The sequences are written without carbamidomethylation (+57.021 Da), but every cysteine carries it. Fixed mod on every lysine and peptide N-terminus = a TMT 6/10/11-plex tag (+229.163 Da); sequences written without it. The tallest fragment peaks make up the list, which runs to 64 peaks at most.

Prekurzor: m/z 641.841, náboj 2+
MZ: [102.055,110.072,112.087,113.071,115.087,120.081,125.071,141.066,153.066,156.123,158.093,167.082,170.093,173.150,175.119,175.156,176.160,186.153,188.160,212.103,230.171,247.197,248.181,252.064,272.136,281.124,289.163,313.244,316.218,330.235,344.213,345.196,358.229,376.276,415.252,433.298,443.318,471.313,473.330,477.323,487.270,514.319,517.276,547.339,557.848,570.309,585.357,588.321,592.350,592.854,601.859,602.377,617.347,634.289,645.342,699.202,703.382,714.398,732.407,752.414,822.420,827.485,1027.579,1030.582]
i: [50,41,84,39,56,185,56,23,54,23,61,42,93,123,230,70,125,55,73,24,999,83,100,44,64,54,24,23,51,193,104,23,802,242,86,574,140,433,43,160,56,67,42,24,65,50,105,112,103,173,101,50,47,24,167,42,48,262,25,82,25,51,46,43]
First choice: QLPS(ph)DGK [99%]
Intensity explained: 53%; Bond coverage: 4 of 6; From protein: ATP-binding cassette sub-family C member 4 (ABCC4, O15439); Taxon: Homo sapiens; Precursor neutral mass: 1281.667 Da; Stretches of unproven order: P3-D5
Fragment assignments:
| m/z | ion |
|---|---|
| 230.17 | tag ion |
| 330.24 | a1+ |
| 358.23 | b1+ |
| 376.28 | y1+ |
| 433.30 | y2+ |
| 443.32 | a2+ |
| 471.31 | b2+ |
| 592.85 | prec-H3PO4++ |
| 617.35 | y4-H3PO4+ |
| 714.40 | y5-H3PO4+ |
| 752.41 | b5-H3PO4+ |
| 827.49 | y6-H3PO4+ |

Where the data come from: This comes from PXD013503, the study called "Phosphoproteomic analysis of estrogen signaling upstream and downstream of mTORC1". The sample was prepared from Homo sapiens. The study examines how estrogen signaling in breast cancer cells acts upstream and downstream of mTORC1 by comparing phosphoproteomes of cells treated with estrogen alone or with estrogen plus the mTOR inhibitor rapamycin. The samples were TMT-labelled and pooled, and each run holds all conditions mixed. Sample conditions: strain: MCF-7; material: cells; mixed conditions: estrogen; estrogen plus rapamycin. Recorded on Q Exactive.